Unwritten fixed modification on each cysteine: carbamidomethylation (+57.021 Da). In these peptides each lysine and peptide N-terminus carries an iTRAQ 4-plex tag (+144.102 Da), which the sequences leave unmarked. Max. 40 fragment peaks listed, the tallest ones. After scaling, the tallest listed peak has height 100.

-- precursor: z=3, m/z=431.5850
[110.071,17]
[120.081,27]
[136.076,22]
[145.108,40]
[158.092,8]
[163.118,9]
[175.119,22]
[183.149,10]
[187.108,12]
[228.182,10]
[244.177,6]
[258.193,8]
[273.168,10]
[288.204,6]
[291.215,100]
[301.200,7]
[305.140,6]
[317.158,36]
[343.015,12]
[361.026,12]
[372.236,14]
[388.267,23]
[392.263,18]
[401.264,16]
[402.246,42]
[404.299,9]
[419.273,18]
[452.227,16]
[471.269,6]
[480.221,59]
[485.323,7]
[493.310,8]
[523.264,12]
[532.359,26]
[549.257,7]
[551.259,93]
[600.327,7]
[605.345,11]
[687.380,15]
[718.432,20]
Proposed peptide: GDYAPILQK
Reliability: 50%
Other possibilities: GDYAPIIQK 50%
Leucine and isoleucine cannot be told apart here.
Ions assigned (top candidate):
291.215: y1
419.273: y2
532.359: y3
317.158: b2
480.221: b3
551.259: b4
401.264: y2-H2O
402.246: y2-NH3
452.227: a3
523.264: a4
136.076: immonium Y
145.108: cleaved tag

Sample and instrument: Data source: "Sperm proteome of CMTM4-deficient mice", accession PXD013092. Taxonomy: Mus musculus. Sample details: material: sperm; itraq mix: Cmtm4 knockout and wild type. The peptides result from digestion with trypsin. Instrument of acquisition: Q Exactive.